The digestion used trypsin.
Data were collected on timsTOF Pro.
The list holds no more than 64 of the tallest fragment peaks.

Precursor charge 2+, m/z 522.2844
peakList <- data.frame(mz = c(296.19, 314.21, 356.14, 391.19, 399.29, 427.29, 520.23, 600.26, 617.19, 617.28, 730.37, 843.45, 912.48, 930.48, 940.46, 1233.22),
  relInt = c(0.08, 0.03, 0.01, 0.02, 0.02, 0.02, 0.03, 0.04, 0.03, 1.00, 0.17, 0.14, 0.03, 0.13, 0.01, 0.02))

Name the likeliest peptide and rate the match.
LSLIPEESR
Match confidence: almost certain

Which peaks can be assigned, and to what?
617.28 is y(5) | 730.37 is y(6) | 843.45 is y(7) | 930.48 is y(8) | 296.19 is b(3)-H2O | 600.26 is y(5)-NH3 | 520.23 is y(4) | 314.21 is b(3) | 912.48 is y(8)-H2O | 391.19 is y(3) | 399.29 is a(4) | 427.29 is b(4) | 356.14 is int PEE

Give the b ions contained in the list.
b3 and b4.

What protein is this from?
Large ribosomal subunit protein uL15 (PDIGIT_LOCUS4917, A0A9W4UA49), residues 79 to 87.

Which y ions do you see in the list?
y3, y4, y5, y6, y7 and y8.